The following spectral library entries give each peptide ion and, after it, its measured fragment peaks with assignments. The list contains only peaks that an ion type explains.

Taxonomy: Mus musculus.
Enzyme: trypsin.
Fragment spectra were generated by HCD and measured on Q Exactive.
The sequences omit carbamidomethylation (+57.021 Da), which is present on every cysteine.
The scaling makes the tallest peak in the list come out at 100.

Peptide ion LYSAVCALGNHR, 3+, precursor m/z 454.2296
136.075=100 [imm Y] | 827.390=49 [y7] | 483.240=45 [y4] | 249.159=40 [a2] | 175.118=33 [y1] | 667.360=33 [y6] |
596.324=27 [y5] | 159.076=16 [int(SA)] | 133.042=13 [imm C(cam)] | 143.117=12 [int(AV-CO)] | 414.198=9 [y7(2+)] | 131.081=9 [int(SA-CO)] |
926.458=9 [y8] | 312.175=8 [y2] | 232.074=7 [int(CA)] | 204.079=7 [int(CA-CO)] | 258.144=7 [int(SAV)] | 277.153=6 [b2] |
110.071=6 [imm H] | 158.091=5 [y1-NH3] | 463.732=5 [y8(2+)] | 171.112=5 [int(AV)] | 260.105=4 [int(VC)] | 466.212=4 [y4-NH3] |
112.087=4 [imm R-NH3] | 1084.521=4 [y10] | 240.133=4 [int(SAV-H2O)]
Assignment confidence: confident, 99%

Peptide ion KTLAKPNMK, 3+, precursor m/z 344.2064
84.081=100 [imm K-NH3] | 129.102=56 [y1-H2O] | 489.247=28 [y4] | 86.097=12 [imm L/I] | 688.378=11 [y6] | 130.086=7 [y1-NH3] |
147.112=7 [y1] | 278.152=5 [y2] | 245.127=4 [y4(2+)] | 392.195=4 [y3] | 617.342=4 [y5] | 451.758=4 [y8(2+)] |
401.235=3 [y7(2+)] | 104.053=3 [imm M] | 472.219=3 [y4-NH3] | 74.060=2 [y1(2+)] | 471.237=2 [y4-H2O] | 213.123=2 [b2-NH3] |
101.107=2 [a1] | 375.168=2 [y3-NH3] | 338.530=1 [precursor-NH3(3+)] | 309.175=1 [y5(2+)] | 326.206=1 [b3-NH3] | 286.175=1 [int(TLA)]
Assignment confidence: confident, 99%

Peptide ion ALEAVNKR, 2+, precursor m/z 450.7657
157.133=100 [a2] | 86.097=88 [imm L/I] | 716.403=60 [y6] | 185.128=52 [b2] | 84.081=46 [imm K-NH3] | 587.362=46 [y5] |
72.081=35 [imm V] | 175.119=29 [y1] | 349.700=18 [y6-H2O(2+)] | 516.325=17 [y4] | 84.045=14 [imm E-H2O] | 112.087=10 [imm R-NH3] |
102.055=10 [imm E] | 417.256=10 [y3] | 243.133=8 [int(LE)] | 698.389=8 [y6-H2O] | 314.170=8 [b3] | 201.087=6 [int(EA)] |
294.184=6 [y5(2+)] | 215.139=6 [int(LE-CO)] | 303.214=5 [y2] | 173.092=5 [int(EA-CO)]
Assignment confidence: confident, 99%